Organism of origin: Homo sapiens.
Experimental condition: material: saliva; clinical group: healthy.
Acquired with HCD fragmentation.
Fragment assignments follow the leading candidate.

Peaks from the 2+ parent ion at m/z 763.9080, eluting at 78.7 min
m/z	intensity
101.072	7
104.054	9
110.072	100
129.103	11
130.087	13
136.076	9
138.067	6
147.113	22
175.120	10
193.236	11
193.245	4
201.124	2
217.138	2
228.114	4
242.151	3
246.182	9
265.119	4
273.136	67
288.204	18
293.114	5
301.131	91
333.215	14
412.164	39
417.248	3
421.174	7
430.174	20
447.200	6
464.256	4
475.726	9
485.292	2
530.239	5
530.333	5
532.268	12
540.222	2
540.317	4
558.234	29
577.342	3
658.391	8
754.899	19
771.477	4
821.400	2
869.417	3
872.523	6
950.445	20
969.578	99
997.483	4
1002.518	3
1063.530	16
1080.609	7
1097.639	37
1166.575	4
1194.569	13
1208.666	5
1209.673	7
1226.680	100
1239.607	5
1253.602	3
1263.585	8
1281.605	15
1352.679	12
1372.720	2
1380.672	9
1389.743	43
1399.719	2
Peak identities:
175.12	y1 +R
288.20	y2 +L
417.25	y3 +E
530.33	y4 +I
658.39	y5 +Q
771.48	y6 +I
872.52	y7 +T
969.58	y8 +P
485.29	y8++
1097.64	y9 +Q
1226.68	y10 +E
1389.74	y11 +Y
301.13	b2 +HY
430.17	b3 +E
558.23	b4 +Q
869.42	b7 +PTI
997.48	b8 +Q
1239.61	b10 +IE
1352.68	b11 +L
1080.61	y9-NH3
540.32	y9-H2O++
1208.67	y10-H2O
1372.72	y11-NH3
412.16	b3-H2O
540.22	b4-H2O
273.14	a2
530.24	a4
754.90	precursor-H2O++
242.15	int. IQ
265.12	int. YE-CO
293.11	int. YE
421.17	int. YEQ
101.07	imm(Q)
110.07	imm(H)
136.08	imm(Y)
1209.67	y10-H2O iso1
Assignment: HYEQPTIQIELR
Estimated confidence: secure, 99%
Modifications: none; Chemical formula: C68H107N19O21; Intensity explained: 77%; Backbone bonds with an ion: 11 of 11; Species: Homo sapiens; Precursor neutral mass: 1525.801 Da; Residues whose order the peaks leave open: none